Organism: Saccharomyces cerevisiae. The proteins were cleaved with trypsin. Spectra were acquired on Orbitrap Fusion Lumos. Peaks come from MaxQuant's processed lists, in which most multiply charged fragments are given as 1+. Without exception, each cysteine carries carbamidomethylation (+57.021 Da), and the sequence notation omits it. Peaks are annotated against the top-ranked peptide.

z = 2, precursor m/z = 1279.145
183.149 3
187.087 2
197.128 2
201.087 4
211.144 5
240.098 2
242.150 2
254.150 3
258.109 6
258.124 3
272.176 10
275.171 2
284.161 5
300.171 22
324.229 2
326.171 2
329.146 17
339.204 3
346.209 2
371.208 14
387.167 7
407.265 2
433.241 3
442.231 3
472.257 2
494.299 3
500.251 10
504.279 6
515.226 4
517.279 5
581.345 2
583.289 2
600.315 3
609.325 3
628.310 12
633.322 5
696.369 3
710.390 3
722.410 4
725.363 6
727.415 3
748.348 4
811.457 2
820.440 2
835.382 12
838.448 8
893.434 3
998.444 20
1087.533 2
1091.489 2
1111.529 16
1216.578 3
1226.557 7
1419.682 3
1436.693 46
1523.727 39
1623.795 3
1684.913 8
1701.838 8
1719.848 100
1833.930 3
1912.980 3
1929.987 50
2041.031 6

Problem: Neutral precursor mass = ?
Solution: First m/z − 1.00728, then × 2: 2556.275 Da.

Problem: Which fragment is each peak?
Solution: 275.171 [y2+] | 346.209 [y3+] | 433.241 [y4+] | 504.279 [y5+] | 633.322 [y6+] | 748.348 [y7+] | 835.382 [y8+] | 998.444 [y9+] | 1111.529 [y10+] | 1226.557 [y11+] | 1436.693 [y13+] | 1523.727 [y14+] | 1719.848 [y16+] | 1929.987 [y18+] | 300.171 [b2+] | 371.208 [b3+] | 500.251 [b4+] | 628.310 [b5+] | 725.363 [b6+] | 838.448 [b7+] | 1701.838 [y16-H2O+] | 2041.031 [y19-NH3+] | 820.440 [b7-H2O+] | 272.176 [a2+] | 472.257 [a4+] | 600.315 [a5+] | 183.149 [internal PL-CO] | 197.128 [internal PV] | 201.087 [internal AE] | 211.144 [internal PL] | 240.098 [internal EQ-H2O] | 258.109 [internal EQ] | 258.124 [internal WA] | 284.161 [internal PVS] | 326.171 [internal PLD] | 329.146 [internal AEQ] | 339.204 [internal QPL] | 387.167 [internal WAE] | 407.265 [internal PLPV] | 494.299 [internal PLPVS] | 515.226 [internal WAEQ] | 609.325 [internal PVSPLD]

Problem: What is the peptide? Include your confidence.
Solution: LWAEQPLPVSPLDIYSDEASAQK
ID confidence: 99%